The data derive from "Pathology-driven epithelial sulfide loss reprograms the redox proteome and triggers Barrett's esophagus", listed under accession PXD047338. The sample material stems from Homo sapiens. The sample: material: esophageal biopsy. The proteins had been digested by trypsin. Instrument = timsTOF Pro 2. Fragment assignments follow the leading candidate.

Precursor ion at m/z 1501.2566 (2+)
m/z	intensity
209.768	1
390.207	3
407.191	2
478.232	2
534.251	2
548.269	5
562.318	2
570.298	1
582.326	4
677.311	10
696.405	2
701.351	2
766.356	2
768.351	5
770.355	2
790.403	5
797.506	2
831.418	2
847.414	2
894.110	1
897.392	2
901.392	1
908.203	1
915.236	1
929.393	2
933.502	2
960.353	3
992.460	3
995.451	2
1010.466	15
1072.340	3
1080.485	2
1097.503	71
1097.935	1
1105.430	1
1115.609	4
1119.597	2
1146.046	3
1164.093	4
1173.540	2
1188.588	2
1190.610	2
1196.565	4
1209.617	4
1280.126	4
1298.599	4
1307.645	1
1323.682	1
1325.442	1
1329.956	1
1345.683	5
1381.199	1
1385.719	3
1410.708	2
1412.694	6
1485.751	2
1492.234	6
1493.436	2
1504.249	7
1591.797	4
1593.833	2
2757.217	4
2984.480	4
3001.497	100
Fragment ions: 390.21 is y3 +SQR; 766.36 is y6 +FND; 929.39 is y7 +Y; 1097.50 is y9 +PA; 1196.57 is y10 +V; 1410.71 is y12 +IT; 1280.13 is y23++; 677.31 is b6; 790.40 is b7 +L; 847.41 is b8 +G; 1010.47 is b9 +Y; 1307.65 is b12 +PVT; 1591.80 is b15 +NAV; 1080.49 is y9-NH3; 992.46 is b9-H2O; 1188.59 is b11-H2O; 1492.23 is precursor-H2O++; 3001.50 is precursor; 582.33 is int. PVTNAV
Peptide call: EIAEAYLGYPVTNAVITVPAYFNDSQR
Assignment confidence: 0.90
PTMs: none | Monoisotopic mass: 3000.4869 Da | Explained intensity: 67% | Source protein: Heat shock 70 kDa protein 1A (HSPA1A, P0DMV8) | Residues: 129-155 | Organism: Homo sapiens | Order not shown by the fragments: E1-E4, A5-Y6, P10-T12, N13-V15, I16-T17, P19-A20, F22-D24, S25-R27